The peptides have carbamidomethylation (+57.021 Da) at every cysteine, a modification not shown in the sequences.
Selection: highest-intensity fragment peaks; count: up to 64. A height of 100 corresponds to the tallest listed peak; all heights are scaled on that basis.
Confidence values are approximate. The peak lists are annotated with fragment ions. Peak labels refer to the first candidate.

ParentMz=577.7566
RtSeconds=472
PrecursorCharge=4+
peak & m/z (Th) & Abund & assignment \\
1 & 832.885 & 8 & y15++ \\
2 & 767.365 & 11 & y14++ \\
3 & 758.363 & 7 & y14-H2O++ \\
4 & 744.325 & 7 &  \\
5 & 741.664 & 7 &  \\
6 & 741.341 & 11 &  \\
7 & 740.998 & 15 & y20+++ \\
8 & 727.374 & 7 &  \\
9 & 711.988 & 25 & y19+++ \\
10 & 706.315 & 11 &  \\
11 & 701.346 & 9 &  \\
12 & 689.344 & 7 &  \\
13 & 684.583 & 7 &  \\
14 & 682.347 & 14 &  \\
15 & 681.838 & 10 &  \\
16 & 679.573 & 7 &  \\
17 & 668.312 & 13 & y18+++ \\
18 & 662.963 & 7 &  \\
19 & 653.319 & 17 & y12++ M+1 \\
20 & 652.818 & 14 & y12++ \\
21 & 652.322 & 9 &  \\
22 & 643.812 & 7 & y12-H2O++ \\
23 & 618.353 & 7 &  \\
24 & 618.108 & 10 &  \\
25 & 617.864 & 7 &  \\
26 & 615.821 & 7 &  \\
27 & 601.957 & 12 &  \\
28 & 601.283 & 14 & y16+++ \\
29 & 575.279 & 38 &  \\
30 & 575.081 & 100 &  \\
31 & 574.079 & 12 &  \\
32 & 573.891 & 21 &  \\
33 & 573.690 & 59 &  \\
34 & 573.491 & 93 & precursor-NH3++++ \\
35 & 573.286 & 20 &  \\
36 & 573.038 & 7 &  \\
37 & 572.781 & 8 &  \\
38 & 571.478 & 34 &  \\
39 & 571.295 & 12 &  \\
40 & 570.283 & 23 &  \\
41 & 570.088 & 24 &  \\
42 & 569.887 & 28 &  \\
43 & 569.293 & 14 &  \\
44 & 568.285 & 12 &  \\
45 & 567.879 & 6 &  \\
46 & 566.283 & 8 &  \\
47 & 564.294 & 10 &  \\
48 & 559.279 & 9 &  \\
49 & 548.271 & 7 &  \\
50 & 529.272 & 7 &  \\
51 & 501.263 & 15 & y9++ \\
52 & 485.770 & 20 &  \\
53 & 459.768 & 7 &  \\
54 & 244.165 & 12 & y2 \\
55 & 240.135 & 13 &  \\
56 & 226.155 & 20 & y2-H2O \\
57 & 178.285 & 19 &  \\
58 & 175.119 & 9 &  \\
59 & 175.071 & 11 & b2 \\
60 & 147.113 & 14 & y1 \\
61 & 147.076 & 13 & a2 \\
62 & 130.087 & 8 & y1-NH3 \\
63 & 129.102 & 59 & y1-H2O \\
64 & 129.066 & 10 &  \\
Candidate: SSMNSHMTQSTDNRQQSGSPK (prob. 99%)
Mods: none
Formula: C88H146N32O37S2
Precursor mass error: +0.2 ppm
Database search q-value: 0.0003
From protein: CDKN2A-interacting protein (Cdkn2aip, Q8BI72)
Organism: Mus musculus
Neutral mass: 2306.997 Da
Residues whose order the peaks leave open: N4-S5, T8-Q9, S10-D12, N13-S19

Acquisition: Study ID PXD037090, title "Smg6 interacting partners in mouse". organism=Mus musculus. Sample details: material: chromatoid body from testis; genotype: control (Smg6 floxed, Ngn3-Cre negative); extract: DDX4 immunoprecipitation (chromatoid body isolation). Enzymatic digestion was performed using trypsin. Fragment spectra were generated by HCD and measured on LTQ Orbitrap Elite.